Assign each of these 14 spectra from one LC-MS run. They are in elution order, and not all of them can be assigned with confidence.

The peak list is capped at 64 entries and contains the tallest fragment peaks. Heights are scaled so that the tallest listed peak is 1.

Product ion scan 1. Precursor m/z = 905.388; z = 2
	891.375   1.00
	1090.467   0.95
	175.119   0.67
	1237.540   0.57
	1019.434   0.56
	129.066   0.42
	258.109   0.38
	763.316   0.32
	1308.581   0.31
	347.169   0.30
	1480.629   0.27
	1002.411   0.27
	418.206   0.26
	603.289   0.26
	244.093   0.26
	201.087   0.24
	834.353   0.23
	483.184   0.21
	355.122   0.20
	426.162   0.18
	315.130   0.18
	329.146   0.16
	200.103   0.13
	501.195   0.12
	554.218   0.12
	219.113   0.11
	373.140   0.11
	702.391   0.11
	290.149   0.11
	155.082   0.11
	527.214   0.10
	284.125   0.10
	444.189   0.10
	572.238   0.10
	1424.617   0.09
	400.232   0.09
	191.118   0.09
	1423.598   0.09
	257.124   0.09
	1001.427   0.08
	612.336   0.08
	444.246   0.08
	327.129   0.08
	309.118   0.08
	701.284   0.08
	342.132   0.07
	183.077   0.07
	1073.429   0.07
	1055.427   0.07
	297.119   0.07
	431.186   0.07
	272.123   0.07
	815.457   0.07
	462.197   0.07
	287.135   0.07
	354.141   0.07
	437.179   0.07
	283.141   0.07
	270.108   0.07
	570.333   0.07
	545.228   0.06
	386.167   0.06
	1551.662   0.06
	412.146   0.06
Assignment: GAEAGDAFAQGAC[Carbamidomethyl]GQAGDR at M+1
Chance of being right: 99%
Formula: C71H109N25O29S
Protein: BTB domain-containing protein (KBTBD11, A0ABI7VX12)
Taxon: Felis catus
Annotated peaks:
ion	m/z
y1	175.12
y2	290.15
y3	347.17
y4	418.21
y6	603.29
y7	763.32
y8	834.35
y9	891.38
y10	1019.43
y11	1090.47
y12	1237.54
y13	1308.58
y14	1423.60
y15	1480.63
y16	1551.66
b2	129.07
b3	258.11
b4	329.15
b5	386.17
b6	501.20
y10-H2O	1001.43
y10-NH3	1002.41
b6-H2O	483.18
b7-H2O	554.22
b8-H2O	701.28
AE-H2O internal	183.08
AF-CO internal	191.12
AQ internal	200.10
AE internal	201.09
AF internal	219.11
AGD internal	244.09
AQG internal	257.12
AEA internal	272.12
AGDA internal	315.13

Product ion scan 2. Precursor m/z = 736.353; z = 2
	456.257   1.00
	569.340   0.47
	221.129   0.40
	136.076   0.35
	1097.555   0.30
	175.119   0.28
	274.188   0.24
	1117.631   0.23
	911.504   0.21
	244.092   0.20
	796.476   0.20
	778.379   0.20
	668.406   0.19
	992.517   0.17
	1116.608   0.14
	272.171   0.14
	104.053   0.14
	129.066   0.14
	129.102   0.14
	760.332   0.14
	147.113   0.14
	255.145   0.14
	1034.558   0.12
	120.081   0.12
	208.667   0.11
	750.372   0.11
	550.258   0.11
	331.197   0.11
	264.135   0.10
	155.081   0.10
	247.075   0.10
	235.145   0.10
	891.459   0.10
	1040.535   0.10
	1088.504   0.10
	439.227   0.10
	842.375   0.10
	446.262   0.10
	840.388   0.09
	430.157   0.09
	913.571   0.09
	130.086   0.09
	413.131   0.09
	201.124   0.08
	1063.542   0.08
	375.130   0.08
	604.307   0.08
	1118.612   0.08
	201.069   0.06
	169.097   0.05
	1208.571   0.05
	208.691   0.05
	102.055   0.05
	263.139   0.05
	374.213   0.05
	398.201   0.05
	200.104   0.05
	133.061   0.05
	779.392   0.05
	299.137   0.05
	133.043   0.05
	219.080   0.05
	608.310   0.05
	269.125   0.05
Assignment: MDQGEN[Deamidated]QVLPSPR
Chance of being right: 98%
Formula: C60H98N18O23S
Annotated peaks:
ion	m/z
y1	175.12
y2	272.17
y4	456.26
y5	569.34
y6	668.41
y7	796.48
y8	911.50
y9	1040.54
y10	1097.56
b2	247.08
b3	375.13
y2-NH3	255.15
y4-NH3	439.23
y11-NH3	1208.57
y11-H2O 2+	604.31
a2	219.08
DQ internal	244.09
DQGE internal	430.16
Imm-E	102.06
Imm-M	104.05

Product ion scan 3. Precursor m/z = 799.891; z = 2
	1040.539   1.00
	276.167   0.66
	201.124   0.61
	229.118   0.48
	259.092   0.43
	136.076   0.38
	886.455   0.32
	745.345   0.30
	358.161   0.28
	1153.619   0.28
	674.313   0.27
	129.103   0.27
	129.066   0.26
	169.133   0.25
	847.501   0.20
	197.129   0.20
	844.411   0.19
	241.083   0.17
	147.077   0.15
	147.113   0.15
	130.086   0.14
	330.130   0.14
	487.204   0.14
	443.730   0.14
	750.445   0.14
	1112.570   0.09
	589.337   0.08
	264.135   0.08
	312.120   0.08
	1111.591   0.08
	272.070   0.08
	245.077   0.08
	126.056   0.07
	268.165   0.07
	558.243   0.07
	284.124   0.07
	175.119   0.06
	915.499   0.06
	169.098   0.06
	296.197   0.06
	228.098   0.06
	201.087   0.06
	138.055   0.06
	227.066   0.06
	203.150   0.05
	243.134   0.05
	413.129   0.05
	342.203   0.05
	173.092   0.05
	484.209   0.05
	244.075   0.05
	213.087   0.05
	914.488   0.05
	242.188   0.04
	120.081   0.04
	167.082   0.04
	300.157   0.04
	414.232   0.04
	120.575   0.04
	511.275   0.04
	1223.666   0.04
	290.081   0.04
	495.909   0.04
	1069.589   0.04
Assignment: DLEEAPVVAGPEDTR at M+1
Chance of being right: 99%
Formula: C67H108N18O27
Protein: PBX homeobox interacting protein 1 (PBXIP1, A0ABI7YV30)
Taxon: Felis catus
Annotated peaks:
ion	m/z
y1	175.12
y2	276.17
y6	674.31
y7	745.35
y8	844.41
y10	1040.54
b2	229.12
b3	358.16
b4	487.20
b5	558.24
a2	201.12
AG internal	129.07
AP internal	169.10
PV-CO internal	169.13
EA-CO internal	173.09
PV internal	197.13
EA internal	201.09
ED-H2O internal	227.07
EE-H2O internal	241.08
LE internal	243.13
ED internal	245.08
EE internal	259.09
APV internal	268.17
GPE internal	284.12
PVV internal	296.20
EEA-H2O internal	312.12
EEA internal	330.13

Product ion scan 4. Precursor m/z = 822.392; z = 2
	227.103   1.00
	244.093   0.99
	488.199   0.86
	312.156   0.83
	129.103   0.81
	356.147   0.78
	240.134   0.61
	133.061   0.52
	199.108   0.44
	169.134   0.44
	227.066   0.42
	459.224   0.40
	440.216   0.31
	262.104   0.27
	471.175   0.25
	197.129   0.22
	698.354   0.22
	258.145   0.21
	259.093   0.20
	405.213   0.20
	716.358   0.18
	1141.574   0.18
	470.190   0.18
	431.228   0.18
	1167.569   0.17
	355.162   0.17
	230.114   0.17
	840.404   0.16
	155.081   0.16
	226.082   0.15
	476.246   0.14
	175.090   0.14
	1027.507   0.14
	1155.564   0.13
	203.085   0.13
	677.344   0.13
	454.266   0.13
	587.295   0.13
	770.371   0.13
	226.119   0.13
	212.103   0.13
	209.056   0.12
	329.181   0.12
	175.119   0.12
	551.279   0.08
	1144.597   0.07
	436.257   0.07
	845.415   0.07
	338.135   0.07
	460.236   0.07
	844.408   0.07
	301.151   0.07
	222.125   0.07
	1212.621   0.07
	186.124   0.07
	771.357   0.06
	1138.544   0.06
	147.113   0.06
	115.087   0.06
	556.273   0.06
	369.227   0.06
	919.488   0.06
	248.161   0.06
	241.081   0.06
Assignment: EKPVDFPVDQPEEN at M+1
Chance of being right: 99%
Formula: C72H107N17O27
Protein: DBIRD complex subunit ZNF326 (ZNF326, A0ABI7Z316)
Taxon: Felis catus
Annotated peaks:
ion	m/z
y1	133.06
y2	262.10
y4	488.20
b2	258.15
b4	454.27
b6	716.36
b9	1027.51
b10	1155.56
y2-H2O	244.09
y4-H2O	470.19
y4-NH3	471.18
b2-H2O	240.13
b4-H2O	436.26
b5-H2O	551.28
b6-H2O	698.35
b10-NH3	1138.54
PVD internal	312.16
PEE-H2O internal	338.14
QPE internal	355.16
PEE internal	356.15
PVDQ internal	440.22
PVDF internal	459.22
PVDFP internal	556.27

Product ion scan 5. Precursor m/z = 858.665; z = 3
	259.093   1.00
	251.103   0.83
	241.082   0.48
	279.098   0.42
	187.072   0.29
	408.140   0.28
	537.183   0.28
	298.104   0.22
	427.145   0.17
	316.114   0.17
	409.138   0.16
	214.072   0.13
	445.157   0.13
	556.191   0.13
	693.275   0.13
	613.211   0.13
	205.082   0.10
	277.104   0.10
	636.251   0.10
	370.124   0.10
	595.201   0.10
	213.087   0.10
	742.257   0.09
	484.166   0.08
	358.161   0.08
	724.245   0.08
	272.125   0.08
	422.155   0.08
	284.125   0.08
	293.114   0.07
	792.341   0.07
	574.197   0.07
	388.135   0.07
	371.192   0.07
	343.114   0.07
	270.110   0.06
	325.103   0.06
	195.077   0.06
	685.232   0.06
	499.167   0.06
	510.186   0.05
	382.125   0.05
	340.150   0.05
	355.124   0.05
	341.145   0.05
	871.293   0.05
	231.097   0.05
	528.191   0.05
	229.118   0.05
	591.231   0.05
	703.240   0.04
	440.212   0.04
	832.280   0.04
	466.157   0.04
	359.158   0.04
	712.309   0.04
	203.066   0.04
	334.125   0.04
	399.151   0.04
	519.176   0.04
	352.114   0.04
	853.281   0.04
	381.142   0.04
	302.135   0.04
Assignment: EEEEEGEEGEEEGDDKDDYWR
Chance of being right: 40%
Runners-up: something else, 60%
Annotated peaks:
ion	m/z
b2	259.09
b3	388.14
b6	703.24
b7	832.28
b2-H2O	241.08
b3-H2O	370.12
b4-H2O	499.17
b6-H2O	685.23
a2	231.10
EEG-H2O internal	298.10
EEG internal	316.11
DDK internal	359.16
EEEG internal	445.16

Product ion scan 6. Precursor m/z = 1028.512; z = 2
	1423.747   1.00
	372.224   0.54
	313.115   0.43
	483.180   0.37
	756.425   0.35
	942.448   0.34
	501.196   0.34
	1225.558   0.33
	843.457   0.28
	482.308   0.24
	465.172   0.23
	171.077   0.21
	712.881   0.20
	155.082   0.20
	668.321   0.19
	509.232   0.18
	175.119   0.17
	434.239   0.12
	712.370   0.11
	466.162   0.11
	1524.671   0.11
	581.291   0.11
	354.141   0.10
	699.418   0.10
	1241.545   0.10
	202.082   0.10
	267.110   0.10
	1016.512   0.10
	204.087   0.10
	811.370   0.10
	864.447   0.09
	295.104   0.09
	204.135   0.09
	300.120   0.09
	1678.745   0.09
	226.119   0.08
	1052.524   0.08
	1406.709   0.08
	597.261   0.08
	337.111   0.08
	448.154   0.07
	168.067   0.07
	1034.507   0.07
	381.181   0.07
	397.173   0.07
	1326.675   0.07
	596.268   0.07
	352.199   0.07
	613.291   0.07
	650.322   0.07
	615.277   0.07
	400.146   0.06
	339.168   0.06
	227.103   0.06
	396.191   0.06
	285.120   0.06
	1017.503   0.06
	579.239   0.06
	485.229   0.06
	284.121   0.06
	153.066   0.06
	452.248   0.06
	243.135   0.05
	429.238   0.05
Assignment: ESNSTIPGPSLESPVSTPAGK at M+1
Chance of being right: 90%
Formula: C87H143N23O34
Protein: CN hydrolase domain-containing protein (NIT1, A0ABI7YAU8)
Taxon: Felis catus
Annotated peaks:
ion	m/z
y2	204.14
y4	372.22
y8	756.43
y9	843.46
y15	1423.75
y15 2+	712.37
y15-NH3	1406.71
b3-H2O	313.12
b4-H2O	400.15
b5-H2O	501.20
PAG internal	226.12
PGPS internal	339.17
PGPSL internal	452.25
PGPSLE internal	581.29

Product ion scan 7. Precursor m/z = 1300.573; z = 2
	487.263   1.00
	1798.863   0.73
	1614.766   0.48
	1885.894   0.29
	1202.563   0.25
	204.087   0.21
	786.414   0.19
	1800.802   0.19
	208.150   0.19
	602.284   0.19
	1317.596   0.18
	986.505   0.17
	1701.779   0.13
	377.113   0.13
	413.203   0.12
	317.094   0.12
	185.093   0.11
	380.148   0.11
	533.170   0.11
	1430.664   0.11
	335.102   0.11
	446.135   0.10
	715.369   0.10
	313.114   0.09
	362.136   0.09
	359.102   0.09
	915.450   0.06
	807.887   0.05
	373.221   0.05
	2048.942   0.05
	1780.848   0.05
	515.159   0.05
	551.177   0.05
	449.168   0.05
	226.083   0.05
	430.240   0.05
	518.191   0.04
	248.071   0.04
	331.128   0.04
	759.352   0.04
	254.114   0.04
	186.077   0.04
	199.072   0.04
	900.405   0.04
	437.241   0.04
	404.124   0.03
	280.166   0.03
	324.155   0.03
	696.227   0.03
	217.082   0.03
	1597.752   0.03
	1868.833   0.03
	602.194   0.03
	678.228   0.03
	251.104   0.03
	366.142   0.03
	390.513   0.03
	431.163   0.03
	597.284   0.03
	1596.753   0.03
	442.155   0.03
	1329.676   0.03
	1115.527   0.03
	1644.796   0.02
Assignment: SSC[Carbamidomethyl]SEYSPSPSLDSEAEALDGGPTR at M+1
Chance of being right: 99%
Formula: C105H163N29O46S
Protein: Zinc finger piccolo-type domain-containing protein (BSN, A0ABI7ZKT6)
Taxon: Felis catus
Annotated peaks:
ion	m/z
y3	373.22
y4	430.24
y5	487.26
y6	602.28
y7	715.37
y8	786.41
y9	915.45
y10	986.51
y11	1115.53
y12	1202.56
y13	1317.60
y14	1430.66
y15 2+	759.35
y16	1614.77
y16 2+	807.89
y17	1701.78
y18	1798.86
y19	1885.89
y20	2048.94
b3	335.10
b5	551.18
y16-H2O	1596.75
y16-NH3	1597.75
y18-H2O	1780.85
y19-NH3	1868.83
b3-H2O	317.09
b4-H2O	404.12
b5-H2O	533.17
b6-H2O	696.23
SP internal	185.09
SE-H2O internal	199.07
SE internal	217.08
SC[Carbamidomethyl] internal	248.07
YS internal	251.10
C[Carbamidomethyl]SE-H2O internal	359.10
SEY-H2O internal	362.14
C[Carbamidomethyl]SE internal	377.11
SEY internal	380.15
PSLD internal	413.20
PSPSLD internal	597.28

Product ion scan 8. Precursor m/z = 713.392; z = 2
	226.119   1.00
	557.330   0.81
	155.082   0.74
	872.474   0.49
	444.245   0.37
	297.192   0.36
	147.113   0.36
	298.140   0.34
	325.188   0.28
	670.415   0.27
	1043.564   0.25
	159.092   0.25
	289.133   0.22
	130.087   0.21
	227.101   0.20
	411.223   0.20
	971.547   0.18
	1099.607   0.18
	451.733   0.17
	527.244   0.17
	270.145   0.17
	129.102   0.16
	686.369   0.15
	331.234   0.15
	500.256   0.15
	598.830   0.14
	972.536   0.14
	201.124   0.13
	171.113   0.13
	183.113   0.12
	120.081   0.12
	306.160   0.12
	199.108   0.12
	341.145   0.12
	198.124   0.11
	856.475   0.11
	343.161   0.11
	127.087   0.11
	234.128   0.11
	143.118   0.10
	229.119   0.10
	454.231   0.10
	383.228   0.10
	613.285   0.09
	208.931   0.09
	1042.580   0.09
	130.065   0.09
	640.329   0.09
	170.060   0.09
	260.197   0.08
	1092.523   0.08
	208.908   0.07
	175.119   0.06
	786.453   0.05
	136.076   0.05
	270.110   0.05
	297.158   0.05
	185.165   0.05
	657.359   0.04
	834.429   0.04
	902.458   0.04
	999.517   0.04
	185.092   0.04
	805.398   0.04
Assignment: LDPGAVSDIPEAIK at M+1
Chance of being right: 99%
Formula: C63H105N15O22
Protein: 1-phosphatidylinositol 4-kinase (PI4KA, A0ABI8ADM1)
Taxon: Felis catus
Annotated peaks:
ion	m/z
y1	147.11
y2	260.20
y3	331.23
y5	557.33
y6	670.42
y8	872.47
y9	971.55
y10	1042.58
y11	1099.61
y12 2+	598.83
b2	229.12
b5	454.23
b7	640.33
y1-H2O	129.10
y1-NH3	130.09
a2	201.12
PGA internal	226.12
DPG internal	270.11
PEA internal	298.14
PGAV internal	325.19
DPGA internal	341.15
IPEA internal	411.22
PGAVSD internal	527.24

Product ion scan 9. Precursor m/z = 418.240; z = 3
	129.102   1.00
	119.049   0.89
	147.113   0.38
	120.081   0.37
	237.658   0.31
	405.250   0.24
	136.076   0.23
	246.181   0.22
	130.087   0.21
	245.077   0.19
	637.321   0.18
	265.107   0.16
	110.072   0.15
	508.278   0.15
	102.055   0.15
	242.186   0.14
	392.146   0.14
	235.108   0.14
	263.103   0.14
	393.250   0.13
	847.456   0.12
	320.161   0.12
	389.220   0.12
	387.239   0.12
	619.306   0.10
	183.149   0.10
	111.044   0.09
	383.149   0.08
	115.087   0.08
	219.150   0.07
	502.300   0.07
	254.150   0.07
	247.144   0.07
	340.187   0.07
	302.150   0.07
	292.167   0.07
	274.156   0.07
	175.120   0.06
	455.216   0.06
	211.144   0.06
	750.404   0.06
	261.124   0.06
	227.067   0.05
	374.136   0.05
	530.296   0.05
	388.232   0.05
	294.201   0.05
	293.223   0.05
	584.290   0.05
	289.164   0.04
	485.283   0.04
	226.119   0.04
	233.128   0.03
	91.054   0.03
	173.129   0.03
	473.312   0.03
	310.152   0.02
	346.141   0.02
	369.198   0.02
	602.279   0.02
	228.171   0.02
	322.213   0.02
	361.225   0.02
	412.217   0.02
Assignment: LKYPLEDFVK at M+1
Chance of being right: 99%
Formula: C61H94N12O16
Protein: 4-aminobutyrate aminotransferase, mitochondrial (ABAT, A0ABI7WPM3)
Taxon: Felis catus
Annotated peaks:
ion	m/z
y1	147.11
y2	246.18
y3	393.25
y4	508.28
y5	637.32
y6	750.40
y7	847.46
b2	242.19
b3	405.25
b4	502.30
y1-H2O	129.10
y1-NH3	130.09
y2-H2O	228.17
y5-H2O	619.31
b3-H2O	387.24
PLE internal	340.19
EDF-H2O internal	374.14
KYP internal	389.22
EDF internal	392.15
PLED internal	455.22
PLEDF internal	602.28
Imm-E	102.06
Imm-F	120.08
Imm-Y	136.08

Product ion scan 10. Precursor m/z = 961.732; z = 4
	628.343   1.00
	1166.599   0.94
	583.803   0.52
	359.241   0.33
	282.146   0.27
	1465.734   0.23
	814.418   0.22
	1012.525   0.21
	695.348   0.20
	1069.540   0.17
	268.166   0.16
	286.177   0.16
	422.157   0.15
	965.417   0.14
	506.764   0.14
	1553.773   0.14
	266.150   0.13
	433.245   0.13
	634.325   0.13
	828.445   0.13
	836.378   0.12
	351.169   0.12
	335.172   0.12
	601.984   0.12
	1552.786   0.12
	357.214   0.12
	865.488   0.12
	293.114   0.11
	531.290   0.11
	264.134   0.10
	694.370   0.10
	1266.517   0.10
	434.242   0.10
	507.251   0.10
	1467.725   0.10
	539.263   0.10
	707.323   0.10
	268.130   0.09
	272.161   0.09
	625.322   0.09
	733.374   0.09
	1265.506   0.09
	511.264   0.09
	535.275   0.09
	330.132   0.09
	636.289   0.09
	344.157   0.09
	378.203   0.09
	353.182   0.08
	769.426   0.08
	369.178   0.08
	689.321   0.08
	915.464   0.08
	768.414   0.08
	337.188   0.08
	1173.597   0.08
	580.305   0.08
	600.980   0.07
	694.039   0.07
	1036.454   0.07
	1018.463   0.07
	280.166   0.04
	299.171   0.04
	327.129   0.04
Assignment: TLYEEAEEANDLSQQVATLAISPTTPGPTWPGDALR at M+2
Chance of being right: 85%
Runners-up: TLYEEAEEAN[Deamidated]DLSQQVATLAISPTTPGPTWPGDALR at M+1, 10%
Formula: C168H261N43O60
Protein: Neurochondrin (NCDN, A0ABI7ZLK5)
Taxon: Felis catus
Annotated peaks, assuming the first:
ion	m/z
y3	359.24
y5	531.29
y5 2+	266.15
y6	628.34
y7	814.42
y8	915.46
y9	1012.53
y9 2+	506.76
y10	1069.54
y10 2+	535.28
y11	1166.60
y11 2+	583.80
y12 2+	634.33
y14	1465.73
y14 2+	733.37
y15	1552.79
b3	378.20
b4	507.25
b5	636.29
b6	707.32
b7	836.38
b8	965.42
b9	1036.45
b11	1265.51
y12-H2O 2+	625.32
b6-H2O	689.32
ATL-H2O internal	268.17
VAT internal	272.16
ATL internal	286.18
YE internal	293.11
QVA internal	299.17
EEA internal	330.13
SQQ internal	344.16
TPGP internal	353.18
ATLA internal	357.21
YEE internal	422.16
PGPTW internal	539.26
b11 iso1	1266.52

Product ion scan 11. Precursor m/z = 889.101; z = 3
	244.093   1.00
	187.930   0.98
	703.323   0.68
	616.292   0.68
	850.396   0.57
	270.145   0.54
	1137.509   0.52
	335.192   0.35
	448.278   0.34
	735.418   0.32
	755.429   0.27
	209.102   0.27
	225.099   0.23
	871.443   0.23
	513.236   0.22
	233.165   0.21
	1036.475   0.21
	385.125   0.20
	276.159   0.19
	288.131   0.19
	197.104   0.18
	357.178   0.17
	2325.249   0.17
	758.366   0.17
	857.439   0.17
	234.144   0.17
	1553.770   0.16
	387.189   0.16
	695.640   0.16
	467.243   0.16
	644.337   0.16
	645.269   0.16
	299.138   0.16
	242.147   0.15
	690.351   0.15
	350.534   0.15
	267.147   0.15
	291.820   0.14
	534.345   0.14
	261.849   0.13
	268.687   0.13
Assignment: NETSVIDQIGEDLLTWFSGPGEEK at M+1
Chance of being right: 85%
Runners-up: something else, 15%
Formula: C117H178N28O43
Protein: Rho guanine nucleotide exchange factor 12 (ARHGEF12, M3X136)
Taxon: Felis catus
Annotated peaks:
ion	m/z
y2	276.16
y6	616.29
y7	703.32
y8	850.40
y9	1036.48
y10	1137.51
b2	244.09
b6	644.34
y3-H2O	387.19
b5-H2O	513.24
SGPG internal	299.14
IDQ internal	357.18

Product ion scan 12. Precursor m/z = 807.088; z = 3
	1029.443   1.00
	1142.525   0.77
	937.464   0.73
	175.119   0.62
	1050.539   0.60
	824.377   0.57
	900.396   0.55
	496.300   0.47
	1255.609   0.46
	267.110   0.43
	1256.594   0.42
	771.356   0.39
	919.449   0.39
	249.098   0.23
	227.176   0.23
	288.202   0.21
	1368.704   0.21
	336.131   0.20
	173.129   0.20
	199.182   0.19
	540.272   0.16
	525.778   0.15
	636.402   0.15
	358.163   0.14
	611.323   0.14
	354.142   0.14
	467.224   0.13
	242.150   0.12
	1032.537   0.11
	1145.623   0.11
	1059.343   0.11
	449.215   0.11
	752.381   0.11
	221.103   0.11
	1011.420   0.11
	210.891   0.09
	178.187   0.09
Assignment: EHSLIEDLILLLEEC[Carbamidomethyl]DAHIR at M+1
Chance of being right: 99%
Formula: C105H172N28O35S
Protein: [histone H3]-lysine(4) N-trimethyltransferase (SMYD3, A0ABI7WG99)
Taxon: Felis catus
Annotated peaks:
ion	m/z
y1	175.12
y2	288.20
y4	496.30
y5	611.32
y6	771.36
y7	900.40
y8	1029.44
y9	1142.53
y10	1255.61
y11	1368.70
b2	267.11
b3	354.14
b4	467.22
b7	824.38
b8	937.46
b9	1050.54
b9 2+	525.78
y8-H2O	1011.42
b2-H2O	249.10
b3-H2O	336.13
b4-H2O	449.22
b8-H2O	919.45
b9-H2O	1032.54
b10-H2O	1145.62
LI-CO internal	199.18
LI internal	227.18
IED internal	358.16

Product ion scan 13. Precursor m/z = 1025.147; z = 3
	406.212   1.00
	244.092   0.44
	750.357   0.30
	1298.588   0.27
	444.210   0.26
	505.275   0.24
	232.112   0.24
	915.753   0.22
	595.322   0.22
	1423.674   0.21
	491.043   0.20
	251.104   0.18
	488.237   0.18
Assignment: TVQDLMNLMHDLSAYSDQFLNMVC[Carbamidomethyl]VK at M+1
Chance of being right: 45%
Runners-up: TVQDLMNLMHDLSAYSDQ[Deamidated]FLNMVC[Carbamidomethyl]VK, 5%; TVQDLMN[Deamidated]LMHDLSAYSDQFLNMVC[Carbamidomethyl]VK, 5%; something else, 45%
Annotated peaks, assuming the first:
ion	m/z
y3	406.21
y4	505.28
y6	750.36
b4	444.21
b11	1298.59
QD internal	244.09
YS internal	251.10

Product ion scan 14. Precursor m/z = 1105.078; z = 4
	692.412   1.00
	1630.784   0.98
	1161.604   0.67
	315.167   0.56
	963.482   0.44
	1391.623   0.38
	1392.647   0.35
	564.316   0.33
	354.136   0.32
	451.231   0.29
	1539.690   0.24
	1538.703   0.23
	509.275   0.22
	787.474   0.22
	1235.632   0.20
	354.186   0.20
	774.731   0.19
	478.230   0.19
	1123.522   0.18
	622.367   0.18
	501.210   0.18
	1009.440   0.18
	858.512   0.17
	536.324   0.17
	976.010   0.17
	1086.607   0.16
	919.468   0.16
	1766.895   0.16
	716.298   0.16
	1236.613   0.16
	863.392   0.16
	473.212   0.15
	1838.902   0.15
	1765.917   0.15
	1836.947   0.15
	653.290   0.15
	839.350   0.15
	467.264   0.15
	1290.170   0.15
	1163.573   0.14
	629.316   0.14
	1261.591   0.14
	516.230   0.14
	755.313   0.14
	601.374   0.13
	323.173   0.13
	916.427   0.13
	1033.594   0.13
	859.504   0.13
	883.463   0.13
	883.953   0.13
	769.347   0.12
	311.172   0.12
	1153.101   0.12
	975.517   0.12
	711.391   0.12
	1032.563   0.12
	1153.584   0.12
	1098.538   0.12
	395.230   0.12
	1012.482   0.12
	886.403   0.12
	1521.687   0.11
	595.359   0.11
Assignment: NSLYQYFLSYLQSLLLFPPQQLKPPAELC[Carbamidomethyl]PEDINTFK at M+2
Chance of being right: 85%
Runners-up: something else, 15%
Formula: C208H312N46O58S
Protein: MICOS complex subunit MIC60 (IMMT, A0ABI7VZU1)
Taxon: Felis catus
Annotated peaks:
ion	m/z
y3	395.23
y4	509.28
y5	622.37
y8	963.48
y9	1123.52
y10	1236.61
y14	1630.78
y20 2+	1161.60
y20 3+	774.73
b3	315.17
b4	478.23
b6	769.35
b7	916.43
y20-NH3 2+	1153.10
b8-NH3	1012.48
b9-H2O	1098.54
b10-H2O	1261.59
b30-NH3 2+	1766.90
PPQ internal	323.17
PPQQ internal	451.23
PQQL internal	467.26
PPQQL internal	564.32
PQQLK internal	595.36
PPQQLK internal	692.41

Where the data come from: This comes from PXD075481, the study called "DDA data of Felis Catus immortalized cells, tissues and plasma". Species of origin: Felis catus. Experimental condition: material: brain tissue; health: healthy. enzyme=trypsin. Fragment spectra were generated by HCD and measured on Q Exactive HF.